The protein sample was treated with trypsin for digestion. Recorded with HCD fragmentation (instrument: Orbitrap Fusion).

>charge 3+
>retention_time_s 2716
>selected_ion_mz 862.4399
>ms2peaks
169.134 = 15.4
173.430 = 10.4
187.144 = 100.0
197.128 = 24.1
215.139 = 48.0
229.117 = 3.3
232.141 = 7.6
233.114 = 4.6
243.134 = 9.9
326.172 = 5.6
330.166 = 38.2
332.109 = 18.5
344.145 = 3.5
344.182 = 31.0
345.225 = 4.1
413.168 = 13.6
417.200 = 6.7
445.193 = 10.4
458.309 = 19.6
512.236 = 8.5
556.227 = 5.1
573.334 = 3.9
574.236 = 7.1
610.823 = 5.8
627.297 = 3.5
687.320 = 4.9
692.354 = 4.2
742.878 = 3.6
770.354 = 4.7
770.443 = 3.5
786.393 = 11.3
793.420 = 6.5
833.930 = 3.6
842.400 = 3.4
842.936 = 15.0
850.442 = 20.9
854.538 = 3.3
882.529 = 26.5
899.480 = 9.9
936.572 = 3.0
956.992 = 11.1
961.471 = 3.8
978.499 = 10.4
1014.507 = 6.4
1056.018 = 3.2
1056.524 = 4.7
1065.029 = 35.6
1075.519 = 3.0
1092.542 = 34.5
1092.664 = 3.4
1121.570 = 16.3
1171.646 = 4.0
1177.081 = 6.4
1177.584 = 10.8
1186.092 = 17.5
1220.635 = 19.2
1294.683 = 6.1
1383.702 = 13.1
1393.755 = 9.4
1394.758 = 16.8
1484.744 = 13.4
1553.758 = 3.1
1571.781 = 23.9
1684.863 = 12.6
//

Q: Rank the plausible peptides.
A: TLEITDDILSTYKNQGGYDLLGR
P(correct): 99%

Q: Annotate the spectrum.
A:
ion	m/z
y2	232.141
y3	345.225
y4	458.309
y5	573.334
y7	793.420
y8	850.442
y9	978.499
y10	1092.542
y11	1220.635
y11++	610.823
y12	1383.702
y12++	692.354
y13	1484.744
y13++	742.878
y14	1571.781
y14++	786.393
y15	1684.863
y15++	842.936
y16++	899.480
y17++	956.992
y18++	1014.507
y19++	1065.029
y20++	1121.570
y21++	1186.092
b2	215.139
b3	344.182
b21++	1177.584
y9-NH3	961.471
y10-NH3	1075.519
y14-H2O	1553.758
y15-H2O++	833.930
y19-H2O++	1056.018
y19-NH3++	1056.524
y21-H2O++	1177.081
b2-H2O	197.128
b3-H2O	326.172
b7-H2O	770.354
a2	187.144
int. DI	229.117
int. LE	243.134
int. ITD	330.166
int. TDD	332.109
int. DDI	344.145
int. ITDD	445.193